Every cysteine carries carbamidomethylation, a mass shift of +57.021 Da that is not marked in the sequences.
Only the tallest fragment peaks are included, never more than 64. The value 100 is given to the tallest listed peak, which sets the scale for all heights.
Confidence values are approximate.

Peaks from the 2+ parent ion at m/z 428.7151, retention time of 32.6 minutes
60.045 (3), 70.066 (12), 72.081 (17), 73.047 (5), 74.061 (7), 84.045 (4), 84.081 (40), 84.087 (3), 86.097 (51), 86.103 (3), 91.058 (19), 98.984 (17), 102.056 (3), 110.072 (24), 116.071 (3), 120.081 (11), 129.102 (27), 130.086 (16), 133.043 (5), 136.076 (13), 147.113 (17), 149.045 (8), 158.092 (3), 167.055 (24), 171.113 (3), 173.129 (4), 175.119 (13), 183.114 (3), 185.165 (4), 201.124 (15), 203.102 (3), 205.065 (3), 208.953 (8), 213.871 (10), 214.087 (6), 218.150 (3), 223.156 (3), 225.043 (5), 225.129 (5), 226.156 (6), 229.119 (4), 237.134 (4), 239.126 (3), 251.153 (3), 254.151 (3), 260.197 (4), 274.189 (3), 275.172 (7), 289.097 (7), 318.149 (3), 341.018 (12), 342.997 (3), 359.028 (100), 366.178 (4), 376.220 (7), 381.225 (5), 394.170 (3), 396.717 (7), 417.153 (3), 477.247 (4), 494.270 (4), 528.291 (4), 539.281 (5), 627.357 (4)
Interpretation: M[Oxidation]GIYTGAK
How sure: very high, 99%
Modifications: oxidation on M1 | Calculated mass: 855.4160 Da | Intensity explained: 35% | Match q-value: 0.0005 | From protein: ATP-dependent 6-phosphofructokinase, platelet type (Pfkp, Q9WUA3) | Protein positions: 48-55 | Residues whose order the peaks leave open: M1-G2
Labelled peaks: 86.097 = Imm-L/I, 84.081 = Imm-K-NH3, 129.102 = y1-H2O, 147.113 = y1, 130.086 = y1-NH3, 201.124 = y2-NH3, 136.076 = Imm-Y, 74.061 = Imm-T, 396.717 = precursor-CH4SO 2+, 275.172 = y3, 376.220 = y4, 539.281 = y5, 254.151 = b3-CH4SO, 218.150 = y2, 205.065 = b2, 318.149 = b3

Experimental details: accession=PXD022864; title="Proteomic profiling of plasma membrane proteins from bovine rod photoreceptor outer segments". Species listed for the study: Bos taurus and Mus musculus. Sample details: material: retina serial section; section number: 5. Digestion protease: trypsin. The instrument in this experiment was Q Exactive HF; ions were fragmented by HCD.